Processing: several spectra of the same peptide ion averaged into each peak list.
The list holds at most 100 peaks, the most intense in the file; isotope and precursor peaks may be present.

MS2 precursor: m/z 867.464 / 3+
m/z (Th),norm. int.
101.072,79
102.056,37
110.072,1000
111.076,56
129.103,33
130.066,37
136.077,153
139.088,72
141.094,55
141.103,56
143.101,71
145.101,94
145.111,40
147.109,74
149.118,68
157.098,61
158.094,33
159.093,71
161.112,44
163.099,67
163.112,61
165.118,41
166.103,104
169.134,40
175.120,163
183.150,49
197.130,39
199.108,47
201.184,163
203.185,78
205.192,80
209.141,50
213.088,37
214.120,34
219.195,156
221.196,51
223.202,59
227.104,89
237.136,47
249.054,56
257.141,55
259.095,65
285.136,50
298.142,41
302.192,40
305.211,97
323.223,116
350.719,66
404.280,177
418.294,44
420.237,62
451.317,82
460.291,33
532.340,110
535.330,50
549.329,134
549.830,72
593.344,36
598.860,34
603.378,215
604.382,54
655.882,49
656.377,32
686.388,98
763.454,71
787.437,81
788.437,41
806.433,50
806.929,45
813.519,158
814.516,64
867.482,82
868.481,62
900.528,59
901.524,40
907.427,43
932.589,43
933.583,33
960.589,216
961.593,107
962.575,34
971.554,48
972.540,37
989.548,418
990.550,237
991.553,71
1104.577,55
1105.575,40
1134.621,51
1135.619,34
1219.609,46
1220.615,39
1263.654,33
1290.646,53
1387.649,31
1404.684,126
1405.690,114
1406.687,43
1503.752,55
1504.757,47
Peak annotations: 175.120 y1 +R | 593.344 y5 | 763.454 y7 +AV | 989.548 y9 +PE | 1104.577 y10 +D | 1219.609 y11 +D | 1290.646 y12 +A | 1404.684 y13 +N | 1503.752 y14 +V | 404.280 b1 +(itraq8)-V | 532.340 b2 +Q | 603.378 b3 +A | 813.519 b5 +PI | 960.589 b6 +F | 549.329 b7^2+ +H | 598.860 b8^2+ +V | 655.882 b9^2+ +N | 806.433 b12^2+ +ADD | 158.094 y1-NH3 | 971.554 y9-H2O | 1387.649 y13-NH3 | 932.589 a6 | 199.108 internal-PE-CO | 209.141 internal-HV-CO | 213.088 internal-DP | 214.120 internal-VN | 227.104 internal-PE | 237.136 internal-HV | 257.141 internal-FH-CO | 285.136 internal-FH | 298.142 internal-PEA | 101.072 imm. Q | 102.056 imm. E | 110.072 imm. H | 305.211 cleaved tag | 111.076 imm. H isotope | 549.830 b7^2+ isotope | 604.382 b3 isotope | 656.377 b9^2+ isotope | 806.929 b12^2+ isotope | 814.516 b5 isotope | 933.583 a6 isotope | 961.593 b6 isotope | 990.550 y9 isotope | 991.553 y9 2nd isotope | 1105.575 y10 isotope | 1220.615 y11 isotope | 1405.690 y13 isotope | 1406.687 y13 2nd isotope | 1504.757 y14 isotope
First choice: (itraq8)-VQAPIFHVNADDPEAVAFVTR
Estimated confidence: confident
PTMs: an iTRAQ 8-plex tag on the N-terminus
Formula: C111[13C]7H182N31[15N]O34
Matched intensity: 61%
Protein match: 2-oxoglutarate dehydrogenase E1 component (sucA, P0AFG3)
Location: 415-435
Residues whose order the peaks leave open: P4-I5, P13-E14, A15-V16, A17-T20

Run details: The analysed material came from Escherichia coli. Precursor fragmentation: HCD.